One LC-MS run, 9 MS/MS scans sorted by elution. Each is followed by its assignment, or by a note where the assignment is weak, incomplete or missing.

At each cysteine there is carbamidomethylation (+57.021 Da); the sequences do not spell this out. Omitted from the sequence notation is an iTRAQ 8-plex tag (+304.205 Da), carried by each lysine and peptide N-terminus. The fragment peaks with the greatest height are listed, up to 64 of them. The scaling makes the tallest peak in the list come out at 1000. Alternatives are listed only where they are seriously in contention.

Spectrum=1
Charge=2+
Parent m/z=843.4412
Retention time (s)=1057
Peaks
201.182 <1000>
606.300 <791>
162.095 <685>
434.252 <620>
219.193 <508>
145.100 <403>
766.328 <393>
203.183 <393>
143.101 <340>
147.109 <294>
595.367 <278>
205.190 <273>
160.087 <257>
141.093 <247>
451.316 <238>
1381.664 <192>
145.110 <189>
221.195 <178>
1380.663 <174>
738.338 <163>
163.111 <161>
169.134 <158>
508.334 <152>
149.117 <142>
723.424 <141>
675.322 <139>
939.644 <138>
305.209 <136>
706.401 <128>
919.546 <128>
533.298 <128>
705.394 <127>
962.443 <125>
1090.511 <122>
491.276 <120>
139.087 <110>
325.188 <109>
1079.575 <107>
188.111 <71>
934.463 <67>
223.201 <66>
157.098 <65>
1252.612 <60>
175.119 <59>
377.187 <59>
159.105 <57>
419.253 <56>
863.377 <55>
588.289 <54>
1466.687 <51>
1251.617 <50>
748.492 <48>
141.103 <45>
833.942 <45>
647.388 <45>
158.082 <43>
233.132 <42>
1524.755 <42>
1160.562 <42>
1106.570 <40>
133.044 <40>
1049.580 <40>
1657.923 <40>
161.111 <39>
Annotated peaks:
451.316,y1
508.334,y2
595.367,y3
723.424,y4
919.546,y6
1079.575,y7
1251.617,y9
434.252,b1
491.276,b2
606.300,b3
766.328,b4
863.377,b5
962.443,b6
1090.511,b7
706.401,y4-NH3
588.289,b3-H2O
738.338,a4
133.044,C(cam) immonium
305.209,whole tag
1252.612,y9 13C
ID: EGDCPVQSGK selected as M+1
Reliability: very strong
Modified residues: only the fixed ones
Molecular formula: C56[13C]14H117N19[15N]2O24S
Theoretical neutral mass: 1683.8711 Da
Order not shown by the fragments: none

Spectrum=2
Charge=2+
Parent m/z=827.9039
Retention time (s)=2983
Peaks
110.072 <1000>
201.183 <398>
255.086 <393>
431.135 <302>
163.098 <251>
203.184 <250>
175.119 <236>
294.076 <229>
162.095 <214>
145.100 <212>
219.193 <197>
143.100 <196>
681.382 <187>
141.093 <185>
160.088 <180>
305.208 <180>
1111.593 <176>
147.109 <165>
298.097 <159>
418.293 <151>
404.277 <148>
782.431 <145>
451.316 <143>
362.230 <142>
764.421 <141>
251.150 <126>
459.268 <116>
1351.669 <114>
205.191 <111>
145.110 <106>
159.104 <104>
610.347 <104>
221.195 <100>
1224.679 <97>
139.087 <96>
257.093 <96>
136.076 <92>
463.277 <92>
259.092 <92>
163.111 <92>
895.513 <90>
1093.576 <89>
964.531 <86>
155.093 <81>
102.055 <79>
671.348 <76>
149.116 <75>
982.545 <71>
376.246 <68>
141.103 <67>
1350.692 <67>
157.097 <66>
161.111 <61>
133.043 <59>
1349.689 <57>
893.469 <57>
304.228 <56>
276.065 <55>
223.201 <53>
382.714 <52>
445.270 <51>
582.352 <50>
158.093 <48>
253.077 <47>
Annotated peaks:
294.076,y2
431.135,y3
362.230,b1
463.277,b2
610.347,b3
681.382,b4
782.431,b5
895.513,b6
982.545,b7
1111.593,b8
1224.679,b9
276.065,y2-H2O
445.270,b2-H2O
764.421,b5-H2O
964.531,b7-H2O
1093.576,b8-H2O
582.352,a3
102.055,E immonium
110.072,H immonium
133.043,C(cam) immonium
305.208,whole tag
ID: GTFATLSELHCD
Reliability: very strong
Modified residues: only the fixed ones
Molecular formula: C64[13C]7H111N18[15N]O24S
Theoretical neutral mass: 1653.7975 Da
Mass error: -2.6 ppm
Order not shown by the fragments: C11-D12

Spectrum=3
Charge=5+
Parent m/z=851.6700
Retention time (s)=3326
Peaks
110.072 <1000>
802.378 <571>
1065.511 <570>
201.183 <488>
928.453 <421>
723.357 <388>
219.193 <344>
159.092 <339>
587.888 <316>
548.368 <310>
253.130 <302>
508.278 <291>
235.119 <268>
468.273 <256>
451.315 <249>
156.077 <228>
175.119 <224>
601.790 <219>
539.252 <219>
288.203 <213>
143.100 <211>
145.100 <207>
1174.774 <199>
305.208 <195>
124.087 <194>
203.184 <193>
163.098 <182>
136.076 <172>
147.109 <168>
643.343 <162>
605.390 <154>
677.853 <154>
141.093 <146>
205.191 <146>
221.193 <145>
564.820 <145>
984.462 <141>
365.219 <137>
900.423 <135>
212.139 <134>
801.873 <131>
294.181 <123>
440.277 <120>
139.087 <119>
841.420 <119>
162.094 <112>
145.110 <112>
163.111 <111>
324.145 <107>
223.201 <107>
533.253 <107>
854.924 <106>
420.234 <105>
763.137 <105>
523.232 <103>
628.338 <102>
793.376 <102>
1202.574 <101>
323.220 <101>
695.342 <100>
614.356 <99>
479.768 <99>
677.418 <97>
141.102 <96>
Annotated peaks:
451.315,y1
548.368,y2
1174.774,y5
587.888,y5++
643.343,b5++
723.357,b6++
900.423,b9++
984.462,b11++
305.208,whole tag
ID: KCCVECPPCPAPPVAGPSVFLFPPKPK selected as M+1
Reliability: strong
Modified residues: only the fixed ones
Molecular formula: C166[13C]28H310N46[15N]4O47S4
Theoretical neutral mass: 4252.3108 Da
Order not shown by the fragments: K1-E5, P7-C9, P10-A11, P12-F22, P23-K25

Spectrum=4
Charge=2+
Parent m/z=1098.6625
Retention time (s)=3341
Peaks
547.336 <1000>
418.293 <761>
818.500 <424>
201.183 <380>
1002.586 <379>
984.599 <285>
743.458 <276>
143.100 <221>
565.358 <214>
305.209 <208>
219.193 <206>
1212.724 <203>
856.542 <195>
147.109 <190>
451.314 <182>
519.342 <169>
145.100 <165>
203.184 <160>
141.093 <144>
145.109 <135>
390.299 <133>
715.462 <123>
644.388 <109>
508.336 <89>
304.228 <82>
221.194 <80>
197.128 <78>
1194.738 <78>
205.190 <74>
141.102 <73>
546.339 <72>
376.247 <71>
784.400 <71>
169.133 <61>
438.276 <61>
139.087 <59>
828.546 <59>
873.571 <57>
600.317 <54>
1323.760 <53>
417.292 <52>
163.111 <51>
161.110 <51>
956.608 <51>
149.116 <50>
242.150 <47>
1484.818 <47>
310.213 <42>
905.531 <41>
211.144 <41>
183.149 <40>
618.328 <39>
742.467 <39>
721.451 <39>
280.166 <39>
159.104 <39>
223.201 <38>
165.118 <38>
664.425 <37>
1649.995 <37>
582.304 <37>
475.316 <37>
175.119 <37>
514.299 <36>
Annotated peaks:
451.314,y1
508.336,y2
565.358,y3
664.425,y4
721.451,y5
818.500,y6
905.531,y7
1002.586,y8
1212.724,y10
1649.995,y14
418.293,b1
547.336,b2
644.388,b3
743.458,b4
856.542,b5
984.599,b6
1194.738,b8
1323.760,y11-NH3
390.299,a1
519.342,a2
715.462,a4
828.546,a5
956.608,a6
169.133,int(PV-CO)
183.149,int(PL-CO)
197.128,int(PV)
211.144,int(PL)
242.150,int(LQ)
310.213,int(PVL)
ID: LQ(+0.98)PVLQPLPSPGVGGK
Reliability: very strong
Modified residues: deamidation on Q2
Molecular formula: C87[13C]14H170N24[15N]2O27
Theoretical neutral mass: 2195.3139 Da
Mass error: -1.6 ppm
Order not shown by the fragments: P7-L8

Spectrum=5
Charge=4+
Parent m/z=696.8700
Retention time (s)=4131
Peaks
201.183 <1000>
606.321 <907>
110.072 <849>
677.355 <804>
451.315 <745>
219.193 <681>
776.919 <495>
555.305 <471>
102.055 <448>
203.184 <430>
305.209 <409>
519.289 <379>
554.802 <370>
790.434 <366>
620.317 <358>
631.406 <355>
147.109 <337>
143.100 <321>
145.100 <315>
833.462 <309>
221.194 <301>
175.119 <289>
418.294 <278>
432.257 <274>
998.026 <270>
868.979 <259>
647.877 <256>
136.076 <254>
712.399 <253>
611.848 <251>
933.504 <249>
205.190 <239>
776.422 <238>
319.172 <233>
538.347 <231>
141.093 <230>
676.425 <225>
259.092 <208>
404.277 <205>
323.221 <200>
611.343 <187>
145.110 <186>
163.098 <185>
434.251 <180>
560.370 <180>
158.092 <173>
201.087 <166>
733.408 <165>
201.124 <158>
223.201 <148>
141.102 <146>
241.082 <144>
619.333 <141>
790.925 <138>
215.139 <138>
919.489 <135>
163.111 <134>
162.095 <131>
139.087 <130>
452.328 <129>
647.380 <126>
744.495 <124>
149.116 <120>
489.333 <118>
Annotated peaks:
175.119,y1
319.172,y3
432.257,y4
519.289,y5
606.321,y6
677.355,y7
790.434,y8
919.489,y9
434.251,b1
620.317,b3
733.408,b4
647.877,b6++
712.399,b7++
776.919,b8++
833.462,b9++
868.979,b10++
933.504,b11++
998.026,b12++
158.092,y1-NH3
102.055,E immonium
ID: Q(+0.98)ADLEKEELAEELASSLSGR
Reliability: very strong
Modified residues: deamidation on Q1
Molecular formula: C104[13C]14H198N30[15N]2O44
Theoretical neutral mass: 2783.4650 Da
Mass error: -5.1 ppm
Order not shown by the fragments: A2-D3, E5-K6, S18-G19

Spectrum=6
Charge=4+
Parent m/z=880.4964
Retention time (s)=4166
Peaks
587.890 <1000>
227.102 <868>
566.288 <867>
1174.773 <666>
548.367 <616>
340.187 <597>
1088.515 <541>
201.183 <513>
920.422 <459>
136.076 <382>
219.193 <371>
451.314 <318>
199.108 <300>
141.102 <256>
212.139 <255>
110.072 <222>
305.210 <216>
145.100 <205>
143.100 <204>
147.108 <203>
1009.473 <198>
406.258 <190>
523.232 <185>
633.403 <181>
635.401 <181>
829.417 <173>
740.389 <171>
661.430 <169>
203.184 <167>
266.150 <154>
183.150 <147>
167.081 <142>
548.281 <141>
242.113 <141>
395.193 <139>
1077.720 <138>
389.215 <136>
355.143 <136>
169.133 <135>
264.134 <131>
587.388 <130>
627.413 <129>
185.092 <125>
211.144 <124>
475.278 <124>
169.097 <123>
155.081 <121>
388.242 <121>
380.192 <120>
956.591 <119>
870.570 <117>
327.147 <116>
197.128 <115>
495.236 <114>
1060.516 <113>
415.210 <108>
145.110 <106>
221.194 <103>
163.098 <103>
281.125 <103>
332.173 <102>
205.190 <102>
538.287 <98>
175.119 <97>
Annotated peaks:
451.314,y1
548.367,y2
1077.720,y4
1174.773,y5
587.890,y5++
661.430,y6++
406.258,b1
566.288,b2
920.422,b5
1088.515,b7
548.281,b2-H2O
538.287,a2
1060.516,a7
242.113,int(GPS)
266.150,int(PAP)
340.187,int(PEL)
355.143,int(CPP)
395.193,int(PAPE)
523.232,int(PPCPA)
627.413,int(PPK)
305.210,whole tag
ID: TCPPCPAPELLGGPSVFLFPPKPK
Reliability: strong
Modified residues: only the fixed ones
Molecular formula: C143[13C]21H260N37[15N]3O40S2
Theoretical neutral mass: 3517.9598 Da
Mass error: -0.9 ppm
Order not shown by the fragments: P3-C5, P6-A7, P8-L18, P21-K22

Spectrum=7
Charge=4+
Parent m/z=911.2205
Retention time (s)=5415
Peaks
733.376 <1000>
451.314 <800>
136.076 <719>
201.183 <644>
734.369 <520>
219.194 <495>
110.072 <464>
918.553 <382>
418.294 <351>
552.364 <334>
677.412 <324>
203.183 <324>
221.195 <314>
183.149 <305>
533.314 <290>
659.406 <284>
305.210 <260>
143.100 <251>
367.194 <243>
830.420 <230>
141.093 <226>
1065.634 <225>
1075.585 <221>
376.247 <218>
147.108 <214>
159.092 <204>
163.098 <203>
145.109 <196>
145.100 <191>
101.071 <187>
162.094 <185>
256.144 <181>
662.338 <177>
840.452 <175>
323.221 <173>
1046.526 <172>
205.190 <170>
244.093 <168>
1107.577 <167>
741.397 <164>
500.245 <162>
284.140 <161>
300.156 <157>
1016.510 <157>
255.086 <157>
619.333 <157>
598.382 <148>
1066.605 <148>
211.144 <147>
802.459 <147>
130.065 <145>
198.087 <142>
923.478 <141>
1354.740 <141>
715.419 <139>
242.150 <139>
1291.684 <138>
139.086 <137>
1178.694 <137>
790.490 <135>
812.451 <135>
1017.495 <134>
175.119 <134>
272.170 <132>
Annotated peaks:
451.314,y1
552.364,y2
715.419,y3
802.459,y4
1046.526,y6
677.412,b4
790.490,b5
918.553,b6
1065.634,b7
1178.694,b8
659.406,b4-H2O
101.071,Q immonium
136.076,Y immonium
305.210,whole tag
ID: SALTIQFIQSYFVSDYDPTIEDSYTK selected as M+2
Reliability: strong
Modified residues: only the fixed ones
Molecular formula: C153[13C]14H251N35[15N]2O53
Theoretical neutral mass: 3638.8493 Da
Order not shown by the fragments: S1-T4, Q9-I20, E21-D22

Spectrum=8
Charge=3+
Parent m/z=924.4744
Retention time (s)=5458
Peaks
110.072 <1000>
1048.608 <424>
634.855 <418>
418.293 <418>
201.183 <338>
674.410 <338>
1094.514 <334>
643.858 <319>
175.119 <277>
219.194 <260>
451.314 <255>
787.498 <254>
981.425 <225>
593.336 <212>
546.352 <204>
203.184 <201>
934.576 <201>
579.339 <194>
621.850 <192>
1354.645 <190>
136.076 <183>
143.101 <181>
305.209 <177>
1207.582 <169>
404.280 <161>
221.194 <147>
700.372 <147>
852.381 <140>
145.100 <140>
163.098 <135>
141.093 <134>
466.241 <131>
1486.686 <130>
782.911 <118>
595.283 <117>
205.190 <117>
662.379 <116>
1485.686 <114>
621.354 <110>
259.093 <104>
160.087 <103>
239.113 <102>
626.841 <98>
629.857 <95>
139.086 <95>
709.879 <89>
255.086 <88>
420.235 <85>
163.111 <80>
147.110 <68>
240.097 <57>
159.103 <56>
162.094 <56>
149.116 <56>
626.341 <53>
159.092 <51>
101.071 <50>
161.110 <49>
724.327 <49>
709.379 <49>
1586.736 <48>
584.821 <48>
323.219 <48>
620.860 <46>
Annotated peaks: -
ID: unidentified

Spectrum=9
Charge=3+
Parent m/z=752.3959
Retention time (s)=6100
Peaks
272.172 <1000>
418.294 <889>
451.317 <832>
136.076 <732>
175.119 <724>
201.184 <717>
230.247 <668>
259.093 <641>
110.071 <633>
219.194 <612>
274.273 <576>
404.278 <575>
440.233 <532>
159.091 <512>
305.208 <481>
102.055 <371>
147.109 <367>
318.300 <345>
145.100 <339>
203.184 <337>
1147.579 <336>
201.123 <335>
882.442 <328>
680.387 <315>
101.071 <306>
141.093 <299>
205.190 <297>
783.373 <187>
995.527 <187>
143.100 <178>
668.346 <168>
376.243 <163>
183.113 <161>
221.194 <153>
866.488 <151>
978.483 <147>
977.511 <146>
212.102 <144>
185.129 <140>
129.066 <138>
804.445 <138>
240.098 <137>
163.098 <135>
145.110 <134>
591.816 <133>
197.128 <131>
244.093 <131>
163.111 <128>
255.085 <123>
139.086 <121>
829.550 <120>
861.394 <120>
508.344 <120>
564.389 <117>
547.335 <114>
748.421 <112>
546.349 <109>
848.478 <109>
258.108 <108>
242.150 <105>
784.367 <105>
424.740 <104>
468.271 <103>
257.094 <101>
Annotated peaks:
175.119,y1
440.233,y3
668.346,y5
783.373,y6
882.442,y7
995.527,y8
418.294,b1
547.335,b2
804.445,b4
1147.579,b7
977.511,y8-H2O
978.483,y8-NH3
101.071,Q immonium
102.055,E immonium
110.071,H immonium
ID: LQ(+0.98)QELDDLLVDLDHQR
Reliability: weak
Competing matches: LQQ(+0.98)ELDDLLVDLDHQR [weak]
These differ only in where the modification sits.

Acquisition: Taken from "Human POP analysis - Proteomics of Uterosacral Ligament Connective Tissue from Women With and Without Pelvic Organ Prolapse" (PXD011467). In terms of species, the sample is from Homo sapiens. Digestion was done with trypsin. Instrument used: Q Exactive.